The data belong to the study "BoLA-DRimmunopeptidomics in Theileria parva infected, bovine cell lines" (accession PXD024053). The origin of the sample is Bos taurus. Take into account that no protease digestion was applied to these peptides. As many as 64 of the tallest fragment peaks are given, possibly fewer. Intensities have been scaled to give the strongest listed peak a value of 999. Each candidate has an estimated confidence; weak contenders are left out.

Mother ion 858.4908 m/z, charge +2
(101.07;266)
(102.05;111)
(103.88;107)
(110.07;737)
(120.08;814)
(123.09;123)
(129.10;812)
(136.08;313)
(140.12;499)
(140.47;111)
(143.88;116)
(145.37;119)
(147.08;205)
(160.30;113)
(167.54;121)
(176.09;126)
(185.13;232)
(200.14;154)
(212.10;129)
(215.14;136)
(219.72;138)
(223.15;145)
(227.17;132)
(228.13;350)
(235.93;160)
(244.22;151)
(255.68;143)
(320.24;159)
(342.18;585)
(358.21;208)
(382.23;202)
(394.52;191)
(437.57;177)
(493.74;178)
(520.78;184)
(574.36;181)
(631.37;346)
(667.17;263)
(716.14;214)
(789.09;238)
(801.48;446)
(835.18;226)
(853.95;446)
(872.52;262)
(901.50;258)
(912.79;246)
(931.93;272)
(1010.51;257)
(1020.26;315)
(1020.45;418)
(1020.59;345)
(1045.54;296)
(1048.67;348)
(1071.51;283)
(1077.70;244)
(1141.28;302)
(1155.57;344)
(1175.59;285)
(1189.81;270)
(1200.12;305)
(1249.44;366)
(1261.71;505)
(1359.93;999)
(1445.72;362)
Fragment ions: {"147.08": "y1 +Q", "574.36": "y5", "631.37": "y6 +G", "801.48": "y8 +GL", "872.52": "y9 +A", "1261.71": "y12 +FEL", "228.13": "b2 +IN", "342.18": "b3 +N", "200.14": "a2", "101.07": "Imm-Q", "102.05": "Imm-E", "120.08": "Imm-F"}
Candidates, best first: {"INNIFELAGLGKVSLQ": 0.99}
Mods: none; Formula: C78H130N20O23; Precursor mass error: +3.1 ppm; Bond coverage: 8 of 15; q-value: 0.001; Precursor neutral mass: 1714.967 Da; Order not fixed by the main ion series: I1-N2, F5-L7, G9-L10, K12-L15